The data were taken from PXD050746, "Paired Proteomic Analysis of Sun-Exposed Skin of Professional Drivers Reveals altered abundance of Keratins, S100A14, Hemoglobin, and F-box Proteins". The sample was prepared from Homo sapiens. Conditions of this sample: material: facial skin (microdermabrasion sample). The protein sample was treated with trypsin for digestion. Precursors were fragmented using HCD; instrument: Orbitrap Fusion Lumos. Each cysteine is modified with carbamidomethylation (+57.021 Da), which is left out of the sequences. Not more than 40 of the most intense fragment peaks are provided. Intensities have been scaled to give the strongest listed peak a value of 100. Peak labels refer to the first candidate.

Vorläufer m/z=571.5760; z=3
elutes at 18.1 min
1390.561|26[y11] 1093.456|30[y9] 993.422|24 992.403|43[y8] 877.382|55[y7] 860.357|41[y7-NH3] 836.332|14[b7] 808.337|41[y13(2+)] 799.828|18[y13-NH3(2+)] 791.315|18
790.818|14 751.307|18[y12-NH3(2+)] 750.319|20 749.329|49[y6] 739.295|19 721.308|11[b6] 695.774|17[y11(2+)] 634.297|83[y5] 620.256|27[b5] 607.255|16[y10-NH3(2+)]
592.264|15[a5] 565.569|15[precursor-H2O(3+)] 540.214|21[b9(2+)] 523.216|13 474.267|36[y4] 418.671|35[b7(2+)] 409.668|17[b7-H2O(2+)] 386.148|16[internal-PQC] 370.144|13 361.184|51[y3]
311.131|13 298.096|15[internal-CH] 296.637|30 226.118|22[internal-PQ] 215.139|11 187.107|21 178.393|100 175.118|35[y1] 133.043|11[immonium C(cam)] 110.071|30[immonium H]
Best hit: PPQCHTDQDCLGER (very high, 99%)
PTMs: only the fixed ones
Elemental formula: C67H105N23O26S2
Precursor mass error: +1.1 ppm
Bonds covered: 10 of 13
Protein: WAP four-disulfide core domain protein 12 (WFDC12, Q8WWY7)
Location: 46-59
Species: Homo sapiens